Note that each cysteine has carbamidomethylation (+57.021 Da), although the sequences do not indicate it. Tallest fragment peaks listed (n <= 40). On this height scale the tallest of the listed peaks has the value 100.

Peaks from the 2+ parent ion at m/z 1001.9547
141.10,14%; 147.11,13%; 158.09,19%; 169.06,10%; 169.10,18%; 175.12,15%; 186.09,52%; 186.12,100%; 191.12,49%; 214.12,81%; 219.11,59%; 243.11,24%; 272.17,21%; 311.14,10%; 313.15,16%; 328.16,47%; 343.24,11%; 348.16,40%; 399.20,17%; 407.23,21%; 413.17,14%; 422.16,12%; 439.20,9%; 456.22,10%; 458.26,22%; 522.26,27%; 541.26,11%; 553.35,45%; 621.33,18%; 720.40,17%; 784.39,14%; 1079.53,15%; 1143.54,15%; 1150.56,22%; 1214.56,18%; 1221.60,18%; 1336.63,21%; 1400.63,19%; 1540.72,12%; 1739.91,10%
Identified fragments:
m/z 147.11: y1
m/z 158.09: int(NA-CO)
m/z 186.09: int(NA)
m/z 186.12: a2
m/z 214.12: b2
m/z 243.11: int(NAG)
m/z 311.14: b3-NH3
m/z 328.16: b3
m/z 343.24: y3-CH4SO
m/z 399.20: b4
m/z 407.23: y3
m/z 439.20: b5-NH3
m/z 456.22: b5
m/z 458.26: y4-CH4SO
m/z 522.26: y4
m/z 621.33: y5
m/z 720.40: y6-CH4SO
m/z 784.39: y6
m/z 1079.53: y9-CH4SO
m/z 1150.56: y10-CH4SO
m/z 1214.56: y10
m/z 1221.60: y11-CH4SO
m/z 1336.63: y12-CH4SO
m/z 1400.63: y12
m/z 1540.72: y14-CH4SO
Top hit: NVNAGFN[Deamidated]AATEEYVDM[Oxidation]IK
Match confidence: near certain
Theoretical neutral mass: 2001.8990 Da
Precursor error: -2.1 ppm
Bonds covered: 11 of 17
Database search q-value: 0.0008
From protein: Chaperonin GroEL (groEL, A0A0K2G9S5)
Residues: 472-489
Taxon: Nitrospira moscoviensis
Stretches of unproven order: N1-V2, N7-A8, A9-E12, M16-I17

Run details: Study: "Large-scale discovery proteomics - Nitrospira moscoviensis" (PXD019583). This sample is of Nitrospira moscoviensis origin. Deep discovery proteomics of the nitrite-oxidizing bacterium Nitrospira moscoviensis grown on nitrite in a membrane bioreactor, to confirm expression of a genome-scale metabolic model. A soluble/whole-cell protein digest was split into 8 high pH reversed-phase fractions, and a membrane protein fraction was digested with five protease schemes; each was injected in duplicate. The sample: strain: M-1; genome: NZ_CP011801.1; material: cells; medium: NOB mineral salts medium with nitrite; setting: membrane bioreactor, steady state; extract: membrane protein fraction (DDM solubilised). The proteins underwent trypsin digestion. The instrument in this experiment was Q Exactive.